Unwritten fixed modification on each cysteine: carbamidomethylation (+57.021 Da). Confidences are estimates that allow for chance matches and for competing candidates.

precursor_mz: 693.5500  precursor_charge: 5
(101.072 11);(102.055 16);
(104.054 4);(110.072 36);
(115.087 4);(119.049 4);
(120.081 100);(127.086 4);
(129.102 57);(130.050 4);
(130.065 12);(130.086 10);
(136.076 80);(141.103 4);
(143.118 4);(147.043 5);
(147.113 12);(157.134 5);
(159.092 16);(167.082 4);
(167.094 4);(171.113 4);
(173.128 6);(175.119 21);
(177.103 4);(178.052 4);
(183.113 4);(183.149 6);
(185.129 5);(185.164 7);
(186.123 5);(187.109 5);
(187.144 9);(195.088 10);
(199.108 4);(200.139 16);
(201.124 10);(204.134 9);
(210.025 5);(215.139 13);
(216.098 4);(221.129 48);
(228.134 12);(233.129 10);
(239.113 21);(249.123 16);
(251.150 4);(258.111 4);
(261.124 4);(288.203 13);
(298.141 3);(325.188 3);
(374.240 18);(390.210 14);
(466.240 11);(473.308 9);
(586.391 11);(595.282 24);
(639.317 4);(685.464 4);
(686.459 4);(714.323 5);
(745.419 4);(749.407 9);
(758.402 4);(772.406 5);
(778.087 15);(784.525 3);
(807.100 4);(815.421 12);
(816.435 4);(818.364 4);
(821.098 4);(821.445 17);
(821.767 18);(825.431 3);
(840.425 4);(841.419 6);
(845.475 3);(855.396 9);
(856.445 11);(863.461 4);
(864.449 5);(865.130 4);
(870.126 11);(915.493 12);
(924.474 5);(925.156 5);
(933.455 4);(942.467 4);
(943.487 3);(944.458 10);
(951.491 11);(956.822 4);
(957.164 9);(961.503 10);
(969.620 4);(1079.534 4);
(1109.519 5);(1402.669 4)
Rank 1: THNLEPYFESFIN[Deamidated]NLRRRVDQLKSDQSR
Probability: 40%
Also possible: THNLEPYFESFINN[Deamidated]LRRRVDQLKSDQSR - 30%; THNLEPYFESFINNLRRRVDQLKSDQSR selected as M+1 - 15%
Peak annotations under the best match:
  120.081 immonium F
  136.076 immonium Y
  110.072 immonium H
  595.282 b5+
  175.119 y1+
  239.113 b2+
  102.055 immonium E
  390.210 y3+
  466.240 b4+
  101.072 immonium Q
  961.503 y8+
  957.164 y23+++
  749.407 y18+++
  855.396 b7+
  943.487 y8-H2O+
  298.141 b5++

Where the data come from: Species sampled: Homo sapiens. Digest: trypsin. The method of fragmentation was HCD.